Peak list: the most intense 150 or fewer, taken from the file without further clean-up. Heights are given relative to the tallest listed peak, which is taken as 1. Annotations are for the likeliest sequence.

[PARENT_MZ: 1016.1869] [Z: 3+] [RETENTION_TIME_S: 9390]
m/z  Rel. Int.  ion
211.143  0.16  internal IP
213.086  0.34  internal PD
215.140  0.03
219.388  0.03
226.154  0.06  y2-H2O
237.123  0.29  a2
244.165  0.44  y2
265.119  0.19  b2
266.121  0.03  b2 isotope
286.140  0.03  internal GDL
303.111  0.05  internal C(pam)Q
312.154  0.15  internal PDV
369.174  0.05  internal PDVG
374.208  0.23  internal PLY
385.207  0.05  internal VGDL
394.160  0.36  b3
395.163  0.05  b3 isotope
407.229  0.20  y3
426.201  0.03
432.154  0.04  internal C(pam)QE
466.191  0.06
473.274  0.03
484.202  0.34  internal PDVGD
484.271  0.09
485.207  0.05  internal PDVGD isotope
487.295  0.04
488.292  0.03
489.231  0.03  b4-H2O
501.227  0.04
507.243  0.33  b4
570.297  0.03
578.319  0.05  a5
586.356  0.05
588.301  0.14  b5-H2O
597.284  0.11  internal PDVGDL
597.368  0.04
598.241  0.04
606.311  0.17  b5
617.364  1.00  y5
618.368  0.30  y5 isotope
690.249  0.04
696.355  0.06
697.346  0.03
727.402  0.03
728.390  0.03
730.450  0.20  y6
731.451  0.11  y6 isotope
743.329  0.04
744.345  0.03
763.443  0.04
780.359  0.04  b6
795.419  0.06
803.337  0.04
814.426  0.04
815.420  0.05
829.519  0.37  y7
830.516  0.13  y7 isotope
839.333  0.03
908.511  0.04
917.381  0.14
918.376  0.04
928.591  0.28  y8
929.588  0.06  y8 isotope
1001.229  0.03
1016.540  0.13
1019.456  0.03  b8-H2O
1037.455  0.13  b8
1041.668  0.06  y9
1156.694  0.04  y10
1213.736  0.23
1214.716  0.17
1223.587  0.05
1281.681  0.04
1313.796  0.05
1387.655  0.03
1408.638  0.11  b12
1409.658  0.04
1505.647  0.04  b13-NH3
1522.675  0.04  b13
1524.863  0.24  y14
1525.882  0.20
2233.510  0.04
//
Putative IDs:
1) TYELVC(pam)QEGSNLNPDVGDLVVIPLYPK | highly likely
Modifications: propionamide on C6
Molecular formula: C137H216N32O44S
Monoisotopic mass: 3045.5369 Da
Mass error: +0.6 ppm
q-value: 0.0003
Organism: Mus musculus
Observed mass: 3045.539 Da
Residues the ladder does not order: T1-Y2, Q7-E8, G9-L12, P14-G17, P23-L24, P26-K27

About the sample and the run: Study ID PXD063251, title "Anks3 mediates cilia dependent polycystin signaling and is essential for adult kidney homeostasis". Sample source (organism): Mus musculus. Experimental condition: strain: Pkd1 flox/flox; Pax8rtTA; TetOCre; material: primary kidney cell culture; extract: anti-Anks3 immunoprecipitate, 75 kDa gel band. The digest was prepared with trypsin. Instrument of acquisition: Q Exactive Plus.